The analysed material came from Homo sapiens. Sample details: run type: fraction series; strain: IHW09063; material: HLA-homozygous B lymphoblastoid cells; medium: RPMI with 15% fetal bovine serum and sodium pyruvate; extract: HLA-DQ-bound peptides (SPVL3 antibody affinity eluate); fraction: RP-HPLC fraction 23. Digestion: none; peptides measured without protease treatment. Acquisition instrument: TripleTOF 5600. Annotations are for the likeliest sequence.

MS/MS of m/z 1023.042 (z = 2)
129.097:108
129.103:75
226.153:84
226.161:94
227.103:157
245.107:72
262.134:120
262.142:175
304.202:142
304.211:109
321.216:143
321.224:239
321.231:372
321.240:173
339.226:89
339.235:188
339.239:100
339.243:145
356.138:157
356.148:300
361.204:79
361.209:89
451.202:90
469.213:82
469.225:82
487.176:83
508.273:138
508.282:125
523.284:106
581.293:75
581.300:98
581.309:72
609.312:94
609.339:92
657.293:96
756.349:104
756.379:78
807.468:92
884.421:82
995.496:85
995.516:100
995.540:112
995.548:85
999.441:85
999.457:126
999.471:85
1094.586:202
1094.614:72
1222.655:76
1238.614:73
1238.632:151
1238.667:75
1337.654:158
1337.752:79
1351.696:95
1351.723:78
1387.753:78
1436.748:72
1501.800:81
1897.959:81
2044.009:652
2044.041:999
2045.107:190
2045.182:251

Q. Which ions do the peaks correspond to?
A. 129.10: y1-18, 226.15: b2, 245.11: y2-17, 262.14: y2, 321.23: b3-18, 339.24: b3, 356.15: int PEE, 361.21: y3, 469.23: int IPEE, 508.27: y4, 609.31: y5, 657.29: int PEELGM, 807.47: b7, 995.52: b9, 1094.59: b10, 1222.66: b11, 1238.61: y11, 1337.65: b12, 1351.70: y12, 1436.75: b13

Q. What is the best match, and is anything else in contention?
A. KPIPEELGMVQDVTFVDK (99%)

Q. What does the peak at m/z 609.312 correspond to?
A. The peak at m/z 609.312 comes from y5, that is, the last 5 residues (TFVDK), charge 1+.

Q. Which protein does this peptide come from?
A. Cochlin (COCH, O43405), residues 303 to 320.

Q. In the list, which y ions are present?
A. y2, y3, y4, y5, y11 and y12.